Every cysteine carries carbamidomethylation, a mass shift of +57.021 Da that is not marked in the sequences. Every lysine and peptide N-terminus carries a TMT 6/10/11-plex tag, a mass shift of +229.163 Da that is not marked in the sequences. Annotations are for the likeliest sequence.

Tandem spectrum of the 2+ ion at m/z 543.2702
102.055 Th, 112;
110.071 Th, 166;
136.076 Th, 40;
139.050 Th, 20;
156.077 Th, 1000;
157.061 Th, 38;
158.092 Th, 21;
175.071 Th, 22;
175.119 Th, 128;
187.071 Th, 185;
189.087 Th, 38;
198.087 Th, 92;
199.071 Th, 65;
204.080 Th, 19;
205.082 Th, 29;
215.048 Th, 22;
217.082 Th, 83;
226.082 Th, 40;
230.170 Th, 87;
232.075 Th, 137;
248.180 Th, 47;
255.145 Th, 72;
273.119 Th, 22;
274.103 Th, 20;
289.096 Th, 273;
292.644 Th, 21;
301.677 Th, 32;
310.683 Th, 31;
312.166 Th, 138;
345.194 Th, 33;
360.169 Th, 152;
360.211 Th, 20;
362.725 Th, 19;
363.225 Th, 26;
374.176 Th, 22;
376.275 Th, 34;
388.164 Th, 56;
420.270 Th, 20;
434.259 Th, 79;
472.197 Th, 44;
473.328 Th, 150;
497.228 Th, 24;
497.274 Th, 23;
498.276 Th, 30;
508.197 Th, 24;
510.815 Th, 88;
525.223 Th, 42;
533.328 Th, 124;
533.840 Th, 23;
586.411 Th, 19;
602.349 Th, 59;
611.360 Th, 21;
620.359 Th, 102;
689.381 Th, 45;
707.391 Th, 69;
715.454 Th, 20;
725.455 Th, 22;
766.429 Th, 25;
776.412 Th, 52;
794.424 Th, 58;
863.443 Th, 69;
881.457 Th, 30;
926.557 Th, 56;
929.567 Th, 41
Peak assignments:
  205.082 y2
  434.259 b2
  533.328 b3
  620.359 b4
  707.391 b5
  794.424 b6
  881.457 b7
  187.071 y2-18
  274.103 y3-18
  602.349 b4-18
  689.381 b5-18
  776.412 b6-18
  863.443 b7-18
  766.429 a6
  102.055 Imm-E
  230.170 cleaved tag
Proposed sequence: GFVSSSSEG
Confidence in the match: secure
Mods: only the fixed ones
Molecular formula: C43[13C]4H73N10[15N]O18
Theoretical neutral mass: 1084.5240 Da
Precursor error: +1.7 ppm
Backbone bonds with an ion: 6 of 8
Protein match: Bacterioferritin (DQK91_16975, A0A6P1ZEG7)
Taxon: Oceanidesulfovibrio marinus

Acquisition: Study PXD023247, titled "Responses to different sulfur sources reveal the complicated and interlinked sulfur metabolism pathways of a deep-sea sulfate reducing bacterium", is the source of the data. Species of origin: Oceanidesulfovibrio marinus. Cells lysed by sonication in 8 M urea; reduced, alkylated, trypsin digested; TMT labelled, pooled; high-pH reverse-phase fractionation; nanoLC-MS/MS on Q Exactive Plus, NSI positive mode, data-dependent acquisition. Experimental condition: run type: fraction series; strain: CS1; material: cells. Peptides were generated by digestion with trypsin. Which instrument and fragmentation? Q Exactive Plus and HCD.